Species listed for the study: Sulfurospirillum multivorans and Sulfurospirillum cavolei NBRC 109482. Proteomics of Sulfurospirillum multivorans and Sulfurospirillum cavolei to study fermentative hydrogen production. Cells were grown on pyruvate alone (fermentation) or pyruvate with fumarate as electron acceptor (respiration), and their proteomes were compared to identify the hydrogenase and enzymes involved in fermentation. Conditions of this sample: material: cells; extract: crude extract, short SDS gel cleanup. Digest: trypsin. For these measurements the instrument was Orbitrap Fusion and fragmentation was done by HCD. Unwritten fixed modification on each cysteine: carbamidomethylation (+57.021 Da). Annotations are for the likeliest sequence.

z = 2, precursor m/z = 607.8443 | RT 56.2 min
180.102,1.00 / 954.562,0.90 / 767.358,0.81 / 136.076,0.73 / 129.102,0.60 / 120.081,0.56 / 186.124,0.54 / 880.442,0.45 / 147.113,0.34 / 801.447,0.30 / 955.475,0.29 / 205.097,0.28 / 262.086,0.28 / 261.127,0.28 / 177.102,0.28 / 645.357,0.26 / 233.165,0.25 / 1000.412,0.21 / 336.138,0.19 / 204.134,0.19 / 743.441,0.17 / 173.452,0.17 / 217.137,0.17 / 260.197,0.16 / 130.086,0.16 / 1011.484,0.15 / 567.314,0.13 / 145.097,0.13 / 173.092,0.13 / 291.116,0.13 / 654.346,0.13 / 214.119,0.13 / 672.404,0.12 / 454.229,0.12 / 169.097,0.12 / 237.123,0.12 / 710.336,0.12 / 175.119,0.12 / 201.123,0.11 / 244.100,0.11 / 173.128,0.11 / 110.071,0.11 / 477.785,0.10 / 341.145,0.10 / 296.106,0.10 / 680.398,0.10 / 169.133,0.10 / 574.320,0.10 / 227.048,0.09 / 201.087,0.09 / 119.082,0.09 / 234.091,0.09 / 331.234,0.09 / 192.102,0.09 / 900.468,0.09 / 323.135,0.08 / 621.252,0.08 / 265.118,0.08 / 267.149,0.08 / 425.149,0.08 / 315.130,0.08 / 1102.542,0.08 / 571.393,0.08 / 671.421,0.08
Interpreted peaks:
  147.113 y1
  204.134 y2
  954.562 y9
  477.785 y9++
  261.127 b2
  129.102 y1-H2O
  130.086 y1-NH3
  186.124 y2-H2O
Top hit: IM(+15.99)PDLQLLAGK, probability 0.90
Molecular formula: C54H95N13O16S | Calculated mass: 1213.6740 Da | Mass error: +0.0 ppm | Bond coverage: 3 of 10 | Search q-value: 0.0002 | Protein: Lipooligosaccharide nodulation factor exporter, NolG-like (SMUL_1712, A0AA86ANR0) | Position in protein: 293-303 | Species: Sulfurospirillum multivorans | Residues whose order the peaks leave open: I1-M2, P3-A9